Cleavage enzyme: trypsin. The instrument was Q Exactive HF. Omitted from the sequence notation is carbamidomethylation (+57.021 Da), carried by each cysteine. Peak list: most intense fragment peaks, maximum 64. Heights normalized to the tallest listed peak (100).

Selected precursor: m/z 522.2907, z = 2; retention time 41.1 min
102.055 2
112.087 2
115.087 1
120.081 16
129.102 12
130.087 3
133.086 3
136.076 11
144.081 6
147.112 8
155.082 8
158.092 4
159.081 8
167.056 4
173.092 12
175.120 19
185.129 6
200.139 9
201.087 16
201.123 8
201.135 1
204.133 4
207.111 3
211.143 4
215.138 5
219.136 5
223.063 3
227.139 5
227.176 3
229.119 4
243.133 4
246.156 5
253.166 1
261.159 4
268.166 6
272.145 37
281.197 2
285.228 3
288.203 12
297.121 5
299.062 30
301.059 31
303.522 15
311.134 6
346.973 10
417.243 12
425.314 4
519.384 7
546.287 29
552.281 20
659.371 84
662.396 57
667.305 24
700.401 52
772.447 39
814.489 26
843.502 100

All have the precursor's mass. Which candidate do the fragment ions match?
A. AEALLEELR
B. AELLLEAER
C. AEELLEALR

A - AEALLEELR.

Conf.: 99%
Peak labels: 102.055 (immonium E); 112.087 (immonium R-NH3); 158.092 (y1-NH3); 173.092 (a2); 175.120 (y1); 201.087 (b2); 288.203 (y2); 417.243 (y3); 546.287 (y4); 659.371 (y5); 772.447 (y6); 843.502 (y7)